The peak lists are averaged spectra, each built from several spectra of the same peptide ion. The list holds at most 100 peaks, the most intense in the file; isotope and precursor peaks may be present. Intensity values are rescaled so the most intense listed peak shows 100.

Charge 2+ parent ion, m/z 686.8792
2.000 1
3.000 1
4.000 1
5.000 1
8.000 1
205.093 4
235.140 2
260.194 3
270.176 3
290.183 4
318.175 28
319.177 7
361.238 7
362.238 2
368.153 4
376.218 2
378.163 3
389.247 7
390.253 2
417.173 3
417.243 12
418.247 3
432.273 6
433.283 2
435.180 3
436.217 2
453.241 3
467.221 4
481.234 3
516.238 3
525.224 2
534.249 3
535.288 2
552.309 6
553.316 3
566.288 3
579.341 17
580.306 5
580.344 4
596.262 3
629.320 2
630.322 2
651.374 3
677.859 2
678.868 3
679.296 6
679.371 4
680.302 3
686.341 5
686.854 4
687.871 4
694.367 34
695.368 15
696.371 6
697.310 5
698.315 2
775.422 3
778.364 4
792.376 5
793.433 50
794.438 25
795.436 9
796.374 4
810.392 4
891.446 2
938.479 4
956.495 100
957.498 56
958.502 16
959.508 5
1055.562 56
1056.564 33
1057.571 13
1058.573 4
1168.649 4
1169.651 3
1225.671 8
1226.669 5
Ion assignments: y2 260.194; y3 361.238; y4 432.273; y5 579.341; y6 694.367; y7 793.433; y8 956.495; y9 1055.562; y10 1168.649; y11 1225.671; b2 205.093; b3 318.175; b4 417.243; b5 580.306; b6 679.371; y7-H2O 775.422; y8-H2O 938.479; a3 290.183; a4 389.247; a5 552.309; a6 651.374; precursor-H2O²⁺ 677.859; int(GIV) 270.176; int(IVY) 376.218; int(YVD) 378.163; int(DFAT) 435.180; int(YVDF) 525.224; b3 M+1 319.177; y3 M+1 362.238; a4 M+1 390.253; b4 M+1 418.247; y4 M+1 433.283; a5 M+1 553.316; y5 M+1 580.344; y6 M+1 695.368; y6 M+2 696.371; y7 M+1 794.438; y7 M+2 795.436; y8 M+1 957.498; y8 M+2 958.502; y8 M+3 959.508; y9 M+1 1056.564; y9 M+2 1057.571; y9 M+3 1058.573; y10 M+1 1169.651; y11 M+1 1226.669
First choice: FGIVYVDFATLK, high
Mods: none
Order not fixed by the main ion series: L11-K12

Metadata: Material from Zea mays was analysed. Fragmentation was done with CID.